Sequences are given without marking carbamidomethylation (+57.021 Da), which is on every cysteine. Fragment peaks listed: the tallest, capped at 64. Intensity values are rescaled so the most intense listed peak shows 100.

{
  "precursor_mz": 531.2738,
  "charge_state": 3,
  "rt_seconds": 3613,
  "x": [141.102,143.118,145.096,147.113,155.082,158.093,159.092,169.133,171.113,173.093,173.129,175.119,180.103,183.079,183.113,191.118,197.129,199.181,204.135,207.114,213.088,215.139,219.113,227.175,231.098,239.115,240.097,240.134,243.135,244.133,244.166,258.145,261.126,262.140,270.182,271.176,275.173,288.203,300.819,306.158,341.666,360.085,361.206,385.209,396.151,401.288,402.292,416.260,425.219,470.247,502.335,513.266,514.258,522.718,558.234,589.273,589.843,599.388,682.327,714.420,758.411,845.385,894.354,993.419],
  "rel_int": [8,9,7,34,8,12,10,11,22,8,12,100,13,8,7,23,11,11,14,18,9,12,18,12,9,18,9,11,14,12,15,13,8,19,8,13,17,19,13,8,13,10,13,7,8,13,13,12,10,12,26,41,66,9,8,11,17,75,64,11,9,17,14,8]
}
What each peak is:
175.119 y(1)
288.203 y(2)
401.288 y(3)
502.335 y(4)
599.388 y(5)
714.420 y(6)
197.129 b(2)
993.419 b(9)
158.093 y(1)-NH3
271.176 y(2)-NH3
169.133 a(2)
Candidate: VPEHTQADDPTLLR
Confidence: 99%
Modified residues: none; Monoisotopic mass: 1590.8002 Da; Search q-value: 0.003; Protein: Translation initiation factor eIF2B subunit delta (Eif2b4, Q63186); Protein's organism: Rattus norvegicus; Neutral mass: 1590.800 Da

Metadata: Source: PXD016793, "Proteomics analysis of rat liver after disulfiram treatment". Sample organism: Rattus norvegicus. Recorded for this sample: strain: Sprague-Dawley; material: liver; treatment: none (standard diet alone); dose: 0 mg/kg body weight; medium: standard diet; time: 12 weeks. Digestion enzyme: trypsin. Measured on Q Exactive (HCD).